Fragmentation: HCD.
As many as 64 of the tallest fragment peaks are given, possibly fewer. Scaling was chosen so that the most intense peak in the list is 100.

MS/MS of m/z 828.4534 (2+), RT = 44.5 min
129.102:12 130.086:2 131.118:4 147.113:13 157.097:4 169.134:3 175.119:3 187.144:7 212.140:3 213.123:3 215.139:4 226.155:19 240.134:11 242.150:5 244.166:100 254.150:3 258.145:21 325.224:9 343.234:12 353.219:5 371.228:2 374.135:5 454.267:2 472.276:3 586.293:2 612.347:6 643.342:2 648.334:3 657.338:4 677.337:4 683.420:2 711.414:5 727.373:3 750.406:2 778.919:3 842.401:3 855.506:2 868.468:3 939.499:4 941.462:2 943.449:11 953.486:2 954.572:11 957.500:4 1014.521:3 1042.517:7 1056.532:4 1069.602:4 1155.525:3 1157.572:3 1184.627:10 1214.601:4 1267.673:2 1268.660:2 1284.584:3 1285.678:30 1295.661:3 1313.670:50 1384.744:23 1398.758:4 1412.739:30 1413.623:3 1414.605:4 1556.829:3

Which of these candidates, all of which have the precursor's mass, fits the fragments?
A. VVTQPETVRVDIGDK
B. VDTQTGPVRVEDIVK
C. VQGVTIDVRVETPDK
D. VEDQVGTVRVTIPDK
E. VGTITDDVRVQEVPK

Choice E, VGTITDDVRVQEVPK. Per candidate, the matched b and y ions number 3 for A, 3 for B, 3 for C, 5 for D and 21 for E.

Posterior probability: 99%
Peak identities: 129.102 (a2), 130.086 (y1-NH3), 147.113 (y1), 157.097 (b2), 187.144 (TI-CO internal), 215.139 (TI internal), 226.155 (y2-H2O), 240.134 (b3-H2O), 244.166 (y2), 258.145 (b3), 325.224 (y3-H2O), 343.234 (y3), 353.219 (b4-H2O), 371.228 (b4), 454.267 (b5-H2O), 472.276 (b5), 643.342 (y11++), 648.334 (b12-H2O++), 657.338 (b12++), 750.406 (y13++), 778.919 (y14++), 855.506 (y7), 939.499 (b9-H2O), 954.572 (y8), 957.500 (b9), 1069.602 (y9), 1184.627 (b11), 1267.673 (y11-H2O), 1268.660 (y11-NH3), 1285.678 (y11), 1295.661 (b12-H2O), 1313.670 (b12), 1384.744 (a13), 1398.758 (y12), 1412.739 (b13), 1556.829 (y14)